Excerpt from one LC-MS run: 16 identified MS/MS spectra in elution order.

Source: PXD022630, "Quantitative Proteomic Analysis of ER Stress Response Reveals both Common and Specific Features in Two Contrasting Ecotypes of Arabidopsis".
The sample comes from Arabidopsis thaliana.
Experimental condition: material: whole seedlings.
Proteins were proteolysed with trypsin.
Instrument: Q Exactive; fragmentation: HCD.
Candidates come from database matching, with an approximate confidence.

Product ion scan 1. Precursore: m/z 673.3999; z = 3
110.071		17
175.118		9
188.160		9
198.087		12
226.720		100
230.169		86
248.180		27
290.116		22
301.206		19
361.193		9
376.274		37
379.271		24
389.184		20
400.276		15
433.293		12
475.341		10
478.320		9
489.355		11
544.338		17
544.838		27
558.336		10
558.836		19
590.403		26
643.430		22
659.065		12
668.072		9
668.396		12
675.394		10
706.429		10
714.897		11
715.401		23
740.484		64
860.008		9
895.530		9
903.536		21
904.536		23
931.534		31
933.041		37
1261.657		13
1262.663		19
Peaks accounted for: 376.274: y1 +K(+229.16) | 489.355: y2 +L | 590.403: y3 +T | 903.536: y6 +PTD | 1261.657: y9 +PTC(+57.02) | 301.206: b1 +(+229.16)-A | 400.276: b2 +V | 379.271: b3++ +K(+229.16) | 478.320: b5++ +PT | 558.336: b6++ +C(+57.02) | 714.897: b9++ +PTD | 230.169: cleaved tag | 904.536: y6 M+1 | 1262.663: y9 M+1
Leading candidate: (+229.16)-AVK(+229.16)PTC(+57.02)PTDTLK(+229.16)
Posterior probability: 0.99
Share of listed intensity explained: 37%
Measured neutral mass: 2017.178 Da

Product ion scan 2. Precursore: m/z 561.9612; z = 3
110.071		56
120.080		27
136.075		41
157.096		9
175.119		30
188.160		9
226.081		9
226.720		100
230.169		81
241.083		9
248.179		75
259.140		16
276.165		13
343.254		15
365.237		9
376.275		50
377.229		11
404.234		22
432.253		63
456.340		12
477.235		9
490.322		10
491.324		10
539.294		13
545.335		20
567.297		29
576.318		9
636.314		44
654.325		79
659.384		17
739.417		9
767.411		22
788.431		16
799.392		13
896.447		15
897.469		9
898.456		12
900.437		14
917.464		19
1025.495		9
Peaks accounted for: 175.119: y1 +R | 276.165: y2 +T | 432.253: y4 +GV | 545.335: y5 +L | 659.384: y6 +N | 788.431: y7 +E | 917.464: y8 +E | 404.234: b2 +(+229.16)-SS | 567.297: b3 +Y | 654.325: b4 +S | 767.411: b5 +L | 896.447: b6 +E | 1025.495: b7 +E | 259.140: y2-NH3 | 900.437: y8-NH3 | 636.314: b4-H2O | 539.294: a3 | 739.417: a5 | 157.096: int(GV) | 136.075: imm(Y) | 230.169: cleaved tag
Leading candidate: (+229.16)-SSYSLEENLGVTR
Posterior probability: 0.99
Share of listed intensity explained: 56%
Measured neutral mass: 1682.862 Da

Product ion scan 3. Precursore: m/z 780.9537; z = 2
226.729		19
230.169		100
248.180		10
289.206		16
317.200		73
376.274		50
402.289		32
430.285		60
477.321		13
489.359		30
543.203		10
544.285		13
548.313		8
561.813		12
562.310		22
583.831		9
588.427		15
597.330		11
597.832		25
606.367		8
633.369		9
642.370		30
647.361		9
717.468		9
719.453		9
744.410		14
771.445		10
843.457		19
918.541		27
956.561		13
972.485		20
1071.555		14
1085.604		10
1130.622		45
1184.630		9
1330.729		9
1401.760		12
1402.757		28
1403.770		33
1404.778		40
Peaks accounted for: 376.274: y1 +K(+229.16) | 489.359: y2 +L | 588.427: y3 +V | 717.468: y4 +E | 918.541: y6 +SN | 1130.622: y8 +PD | 317.200: b1 +(+229.16)-S | 430.285: b2 +L | 642.370: b4 +PD | 972.485: b7 +SNE | 1071.555: b8 +V | 1184.630: b9 +L | 289.206: a1 | 402.289: a2 | 771.445: precursor-H2O++ | 543.203: int(PDSNE) | 230.169: cleaved tag
Leading candidate: (+229.16)-SLPDSNEVLK(+229.16) selected as M+1
Posterior probability: 0.99
Share of listed intensity explained: 61%
Measured neutral mass: 1559.893 Da (M+1 peak)

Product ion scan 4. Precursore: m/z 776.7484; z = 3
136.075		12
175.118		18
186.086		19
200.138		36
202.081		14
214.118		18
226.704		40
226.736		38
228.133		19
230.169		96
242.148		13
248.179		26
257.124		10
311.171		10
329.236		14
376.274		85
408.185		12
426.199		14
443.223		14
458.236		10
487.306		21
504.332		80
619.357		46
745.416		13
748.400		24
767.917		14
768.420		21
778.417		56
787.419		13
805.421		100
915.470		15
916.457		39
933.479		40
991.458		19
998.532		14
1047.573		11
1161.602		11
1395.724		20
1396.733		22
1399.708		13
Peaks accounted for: 376.274: y1 +K(+229.16) | 504.332: y2 +Q | 619.357: y3 +D | 748.400: y4 +E | 805.421: y5 +G | 933.479: y6 +Q | 242.148: b3 +AGI | 443.223: b5 +SN | 487.306: y2-NH3 | 915.470: y6-H2O | 916.457: y6-NH3 | 458.236: y6-H2O++ | 311.171: b4-H2O | 426.199: b5-NH3 | 186.086: int(QG) | 200.138: int(NL-CO) | 202.081: int(SN) | 214.118: int(VN) | 228.133: int(NL) | 257.124: int(QGA) | 230.169: cleaved tag
Leading candidate: AGISNLTGVQGAVNIQGEDQK(+229.16)
Posterior probability: 0.90
Share of listed intensity explained: 65%
Measured neutral mass: 2327.223 Da

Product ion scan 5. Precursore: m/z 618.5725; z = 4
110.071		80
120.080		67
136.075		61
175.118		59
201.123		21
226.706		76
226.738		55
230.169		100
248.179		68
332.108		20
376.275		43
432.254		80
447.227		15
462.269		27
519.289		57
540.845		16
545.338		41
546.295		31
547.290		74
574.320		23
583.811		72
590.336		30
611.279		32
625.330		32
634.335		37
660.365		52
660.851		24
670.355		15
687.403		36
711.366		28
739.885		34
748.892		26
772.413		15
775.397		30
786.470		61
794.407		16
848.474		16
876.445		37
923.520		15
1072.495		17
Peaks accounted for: 175.118: y1 +R | 432.254: y4 +SAV | 545.338: y5 +I | 660.365: y6 +D | 775.397: y7 +N(+0.98) | 876.445: y8 +T | 574.320: b3 +(+229.16)-AIC(+57.02) | 687.403: b4 +I | 786.470: b5 +V | 923.520: b6 +H | 462.269: b6++ | 519.289: b7++ +N | 583.811: b8++ +E | 634.335: b9++ +T | 748.892: b12++ +ATG | 625.330: b9-H2O++ | 660.851: b10-H2O++ | 711.366: b11-H2O++ | 739.885: b12-H2O++ | 201.123: int(VT) | 332.108: int(TN(+0.98)D) | 110.071: imm(H) | 230.169: cleaved tag
Leading candidate: (+229.16)-AIC(+57.02)IVHNETATGVTN(+0.98)DISAVR
Posterior probability: 0.90
Share of listed intensity explained: 61%
Measured neutral mass: 2470.261 Da

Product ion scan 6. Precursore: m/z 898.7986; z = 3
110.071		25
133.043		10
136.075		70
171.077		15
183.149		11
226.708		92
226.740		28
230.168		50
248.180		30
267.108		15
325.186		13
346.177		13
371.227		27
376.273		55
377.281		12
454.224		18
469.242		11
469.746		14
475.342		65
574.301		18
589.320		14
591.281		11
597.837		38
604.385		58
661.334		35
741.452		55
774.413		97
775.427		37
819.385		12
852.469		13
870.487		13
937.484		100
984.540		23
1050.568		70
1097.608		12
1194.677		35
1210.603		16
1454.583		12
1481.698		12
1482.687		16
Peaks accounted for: 376.273: y1 +K(+229.16) | 475.342: y2 +V | 604.385: y3 +E | 741.452: y4 +H | 371.227: y4++ | 870.487: y5 +E | 984.540: y6 +N | 1097.608: y7 +L | 1194.677: y8 +P | 597.837: y8++ | 574.301: b3 +(+229.16)-TNE | 661.334: b4 +S | 774.413: b5 +L | 937.484: b6 +Y | 1050.568: b7 +L | 1210.603: b8 +C(+57.02) | 852.469: y5-H2O | 589.320: y8-NH3++ | 1481.698: b11-H2O | 1482.687: b11-NH3 | 267.108: int(EH) | 325.186: int(PLN) | 454.224: int(PLNE) | 591.281: int(PLNEH) | 110.071: imm(H) | 133.043: imm(C(cam)) | 136.075: imm(Y) | 230.168: cleaved tag | 377.281: y1 M+1 | 775.427: b5 M+1
Leading candidate: (+229.16)-TNESLYLC(+57.02)TTSPLNEHEVK(+229.16) selected as M+1
Posterior probability: 0.99
Share of listed intensity explained: 81%
Measured neutral mass: 2693.374 Da (M+1 peak)

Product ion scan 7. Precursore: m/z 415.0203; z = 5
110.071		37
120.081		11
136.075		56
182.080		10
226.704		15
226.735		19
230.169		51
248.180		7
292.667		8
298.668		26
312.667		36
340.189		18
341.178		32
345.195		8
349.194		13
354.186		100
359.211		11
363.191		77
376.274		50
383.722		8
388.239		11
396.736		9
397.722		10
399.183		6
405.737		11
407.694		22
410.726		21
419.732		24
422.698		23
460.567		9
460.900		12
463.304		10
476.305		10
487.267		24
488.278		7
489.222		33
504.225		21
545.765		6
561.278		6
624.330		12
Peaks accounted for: 376.274: y1 +K(+229.16) | 463.304: y2 +S | 422.698: y5++ +DD(+37.95)L | 504.225: y6++ +Y | 359.211: b1 +(+229.16)-E | 487.267: b2 +Q | 624.330: b3 +H | 312.667: b3++ | 363.191: b4++ +T | 419.732: b5++ +L | 354.186: b4-H2O++ | 410.726: b5-H2O++ | 110.071: imm(H) | 136.075: imm(Y) | 230.169: cleaved tag | 488.278: b2 M+1
Leading candidate: (+229.16)-EQHTLIIYDDLSK(+229.16) with a calcium ion in place of two protons (+37.947 Da); the site is not settled
Posterior probability: 0.90
Measured neutral mass: 2070.065 Da

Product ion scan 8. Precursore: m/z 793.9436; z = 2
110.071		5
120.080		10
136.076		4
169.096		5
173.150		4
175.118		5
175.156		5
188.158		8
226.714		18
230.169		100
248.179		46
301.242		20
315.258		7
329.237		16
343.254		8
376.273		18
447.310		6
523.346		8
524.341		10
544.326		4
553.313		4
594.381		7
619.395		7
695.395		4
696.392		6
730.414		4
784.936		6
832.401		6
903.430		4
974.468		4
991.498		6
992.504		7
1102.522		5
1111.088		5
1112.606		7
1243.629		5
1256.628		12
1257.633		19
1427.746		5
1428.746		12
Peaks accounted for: 376.273: y1 +K(+229.16) | 447.310: y2 +A | 594.381: y3 +F | 343.254: b1 +(+229.16)-L | 544.326: b3 +SN | 991.498: b7 | 974.468: b7-NH3 | 315.258: a1 | 120.080: imm(F) | 230.169: cleaved tag | 992.504: b7 M+1
Leading candidate: (+229.16)-LSNANFDFAK(+229.16) selected as M+2
Posterior probability: 0.99
Share of listed intensity explained: 40%
Measured neutral mass: 1585.873 Da (M+2 peak)

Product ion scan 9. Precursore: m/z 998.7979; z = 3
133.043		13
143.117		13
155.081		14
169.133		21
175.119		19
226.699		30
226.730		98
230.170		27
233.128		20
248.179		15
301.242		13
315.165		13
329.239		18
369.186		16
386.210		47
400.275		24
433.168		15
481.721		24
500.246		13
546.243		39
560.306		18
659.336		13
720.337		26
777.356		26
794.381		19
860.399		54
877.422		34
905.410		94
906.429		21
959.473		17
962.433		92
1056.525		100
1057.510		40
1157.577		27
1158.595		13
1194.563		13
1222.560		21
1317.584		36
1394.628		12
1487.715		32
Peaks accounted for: 175.119: y1 +R | 386.210: y3 +PN | 546.243: y4 +C(+57.02) | 659.336: y5 +L | 860.399: y7 +SN | 959.473: y8 +V | 1056.525: y9 +P | 1157.577: y10 +T | 1317.584: y11 +C(+57.02) | 1487.715: y13 +GL | 329.239: b1 +(+229.16)-V | 400.275: b2 +A | 560.306: b3 +C(+57.02) | 720.337: b4 +C(+57.02) | 777.356: b5 +G | 905.410: b6 +Q | 962.433: b7 +G | 1222.560: b9 +PY | 1394.628: b11 +N(+0.98)G | 369.186: y3-NH3 | 301.242: a1 | 877.422: a6 | 1194.563: a9 | 155.081: int(GP) | 315.165: int(SNL) | 433.168: int(GPYN(+0.98)) | 133.043: imm(C(cam)) | 230.170: cleaved tag | 1158.595: y10 M+1
Leading candidate: (+229.16)-VAC(+57.02)C(+57.02)GQGPYN(+0.98)GIGLC(+57.02)TPVSNLC(+57.02)PNR
Posterior probability: 0.90
Share of listed intensity explained: 74%
Measured neutral mass: 2993.372 Da

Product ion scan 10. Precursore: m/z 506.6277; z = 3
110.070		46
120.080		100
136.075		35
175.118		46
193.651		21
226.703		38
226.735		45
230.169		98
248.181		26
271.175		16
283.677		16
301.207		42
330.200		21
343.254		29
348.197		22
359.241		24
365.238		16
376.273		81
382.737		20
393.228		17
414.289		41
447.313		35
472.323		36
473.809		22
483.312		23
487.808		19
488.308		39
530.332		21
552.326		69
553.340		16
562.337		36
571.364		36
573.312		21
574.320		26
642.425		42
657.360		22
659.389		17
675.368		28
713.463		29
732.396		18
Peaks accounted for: 175.118: y1 +R | 359.241: y3 +AL | 472.323: y4 +L | 642.425: y6 +GL | 713.463: y7 +A | 301.207: b1 +(+229.16)-A | 414.289: b2 +I | 574.320: b3 +C(+57.02) | 675.368: b4 +T | 271.175: y2-NH3 | 657.360: b4-H2O | 230.169: cleaved tag
Leading candidate: (+229.16)-AIC(+57.02)TEAGLLALR selected as M+1
Posterior probability: 0.99
Share of listed intensity explained: 33%
Measured neutral mass: 1516.861 Da (M+1 peak)

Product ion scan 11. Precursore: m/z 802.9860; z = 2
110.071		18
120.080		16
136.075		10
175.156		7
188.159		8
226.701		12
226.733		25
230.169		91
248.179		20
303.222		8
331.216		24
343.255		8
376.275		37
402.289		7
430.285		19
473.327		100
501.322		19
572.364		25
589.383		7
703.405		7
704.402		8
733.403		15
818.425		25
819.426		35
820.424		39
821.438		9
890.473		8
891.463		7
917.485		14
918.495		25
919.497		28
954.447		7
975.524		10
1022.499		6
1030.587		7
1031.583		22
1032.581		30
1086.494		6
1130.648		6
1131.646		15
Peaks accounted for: 376.275: y1 +K(+229.16) | 473.327: y2 +P | 331.216: b1 +(+229.16)-T | 430.285: b2 +V | 501.322: b3 +A | 572.364: b4 +A | 703.405: b5 +M | 818.425: b6 +D | 917.485: b7 +V | 1030.587: b8 +L | 303.222: a1 | 402.289: a2 | 230.169: cleaved tag | 704.402: b5 M+1 | 819.426: b6 M+1 | 820.424: b6 M+2 | 821.438: b6 M+3 | 918.495: b7 M+1 | 919.497: b7 M+2 | 1031.583: b8 M+1 | 1032.581: b8 M+2
Leading candidate: (+229.16)-TVAAMDVLVPK(+229.16) selected as M+3
Posterior probability: 0.90
Share of listed intensity explained: 73%
Measured neutral mass: 1603.957 Da (M+3 peak)

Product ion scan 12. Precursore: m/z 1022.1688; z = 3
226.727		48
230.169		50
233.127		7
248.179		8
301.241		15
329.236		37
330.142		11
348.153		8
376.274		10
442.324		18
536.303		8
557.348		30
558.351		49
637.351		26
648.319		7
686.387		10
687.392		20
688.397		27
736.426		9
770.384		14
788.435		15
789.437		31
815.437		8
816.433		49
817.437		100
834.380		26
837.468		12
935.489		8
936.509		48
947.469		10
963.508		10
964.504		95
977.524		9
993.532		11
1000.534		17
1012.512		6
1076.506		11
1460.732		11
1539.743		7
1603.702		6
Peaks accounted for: 376.274: y1 +K(+229.16) | 536.303: y2 +C(+57.02) | 637.351: y3 +T | 736.426: y4 +V | 837.468: y5 +T | 1000.534: y6 +Y | 648.319: b4 | 834.380: b6 +AD | 947.469: b7 +L | 1076.506: b8 +E | 770.384: b6-CH4SO | 1012.512: b8-CH4SO | 1539.743: b13-CH4SO | 230.169: cleaved tag
Leading candidate: (+229.16)-AM(+15.99)EAADLEQGNIDPYSIYTVTC(+57.02)K(+229.16) selected as M+1
Posterior probability: 0.95
Share of listed intensity explained: 24%
Measured neutral mass: 3063.485 Da (M+1 peak)

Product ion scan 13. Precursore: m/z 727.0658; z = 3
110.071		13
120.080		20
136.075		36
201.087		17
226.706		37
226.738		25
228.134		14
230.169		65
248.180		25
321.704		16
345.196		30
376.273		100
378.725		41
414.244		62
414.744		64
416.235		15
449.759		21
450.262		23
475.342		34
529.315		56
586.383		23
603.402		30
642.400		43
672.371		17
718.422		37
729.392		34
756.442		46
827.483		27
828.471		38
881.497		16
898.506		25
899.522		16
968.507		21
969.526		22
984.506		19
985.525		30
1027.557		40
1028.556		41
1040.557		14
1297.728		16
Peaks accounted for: 376.273: y1 +K(+229.16) | 475.342: y2 +V | 603.402: y3 +Q | 718.422: y4 +D | 881.497: y5 +Y | 968.507: y6 +S | 345.196: b1 +(+229.16)-N(+0.98) | 416.235: b2 +A | 529.315: b3 +I | 642.400: b4 +I | 756.442: b5 +N | 827.483: b6 +A | 898.506: b7 +A | 1027.557: b8 +E | 586.383: y3-NH3 | 201.087: int(AE) | 228.134: int(IN) | 136.075: imm(Y) | 230.169: cleaved tag | 899.522: b7 M+1 | 969.526: y6 M+1 | 1028.556: b8 M+1
Leading candidate: (+229.16)-N(+0.98)AIINAAELASYDQVK(+229.16)
Posterior probability: 0.99
Share of listed intensity explained: 60%
Measured neutral mass: 2178.176 Da

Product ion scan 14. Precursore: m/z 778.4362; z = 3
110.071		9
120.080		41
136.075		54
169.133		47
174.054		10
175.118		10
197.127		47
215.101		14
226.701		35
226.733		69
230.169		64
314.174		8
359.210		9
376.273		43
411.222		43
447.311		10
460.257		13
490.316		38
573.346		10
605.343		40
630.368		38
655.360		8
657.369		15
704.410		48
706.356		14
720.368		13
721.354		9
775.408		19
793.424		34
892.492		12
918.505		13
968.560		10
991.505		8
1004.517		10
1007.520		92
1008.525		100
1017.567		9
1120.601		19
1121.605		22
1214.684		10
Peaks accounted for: 376.273: y1 +K(+229.16) | 490.316: y2 +N | 605.343: y3 +N(+0.98) | 704.410: y4 +V | 918.505: y6 +DV | 1017.567: y7 +V | 359.210: b1 +(+229.16)-E | 460.257: b2 +T | 573.346: b3 +L | 630.368: b4 +G | 793.424: b5 +Y | 892.492: b6 +V | 1007.520: b7 +D | 1120.601: b8 +I | 775.408: b5-H2O | 169.133: int(PV-CO) | 197.127: int(PV) | 215.101: int(VD) | 314.174: int(VVD) | 411.222: int(PVVD) | 136.075: imm(Y) | 230.169: cleaved tag | 1008.525: b7 M+1 | 1121.605: b8 M+1
Leading candidate: (+229.16)-ETLGYVDIPVVDVVN(+0.98)NK(+229.16)
Posterior probability: 0.95
Share of listed intensity explained: 75%
Measured neutral mass: 2332.287 Da

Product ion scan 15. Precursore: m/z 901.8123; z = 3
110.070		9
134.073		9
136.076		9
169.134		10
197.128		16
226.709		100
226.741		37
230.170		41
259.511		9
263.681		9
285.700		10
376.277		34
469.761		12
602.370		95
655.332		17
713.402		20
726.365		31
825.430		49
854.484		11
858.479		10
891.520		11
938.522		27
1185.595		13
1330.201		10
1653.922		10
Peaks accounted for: 376.277: y1 +K(+229.16) | 602.370: y3 +PE | 858.479: y5 +QQ | 655.332: b3 +(+229.16)-YFD | 726.365: b4 +A | 825.430: b5 +V | 938.522: b6 +L | 1185.595: b8 +C(+57.02)S | 713.402: y4-NH3 | 136.076: imm(Y) | 230.170: cleaved tag
Leading candidate: (+229.16)-YFDAVLC(+57.02)SVGVQYLQQPEK(+229.16) selected as M+1
Posterior probability: 0.90
Share of listed intensity explained: 57%
Measured neutral mass: 2702.415 Da (M+1 peak)

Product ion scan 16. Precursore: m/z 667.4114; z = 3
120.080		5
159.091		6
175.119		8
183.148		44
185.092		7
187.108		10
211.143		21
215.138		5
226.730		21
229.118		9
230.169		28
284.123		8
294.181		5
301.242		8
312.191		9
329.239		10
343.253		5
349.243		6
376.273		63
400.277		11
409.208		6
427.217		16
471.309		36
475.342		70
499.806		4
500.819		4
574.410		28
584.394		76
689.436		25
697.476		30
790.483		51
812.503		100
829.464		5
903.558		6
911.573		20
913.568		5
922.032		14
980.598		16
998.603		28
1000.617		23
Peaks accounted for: 376.273: y1 +K(+229.16) | 475.342: y2 +V | 574.410: y3 +V | 689.436: y4 +D | 790.483: y5 +T | 903.558: y6 +I | 1000.617: y7 +P | 329.239: b1 +(+229.16)-V | 400.277: b2 +A | 471.309: b3 +A | 584.394: b4 +L | 697.476: b5 +L | 812.503: b6 +D | 911.573: b7 +V | 998.603: b8 +S | 980.598: b8-H2O | 301.242: a1 | 183.148: int(PI-CO) | 185.092: int(SP) | 187.108: int(VS) | 211.143: int(PI) | 215.138: int(IT) | 229.118: int(LD) | 294.181: int(PIT-H2O) | 312.191: int(PIT) | 427.217: int(PITD) | 230.169: cleaved tag
Leading candidate: (+229.16)-VAALLDVSPITDVVK(+229.16) selected as M+2
Posterior probability: 0.99
Share of listed intensity explained: 88%
Measured neutral mass: 1999.212 Da (M+2 peak)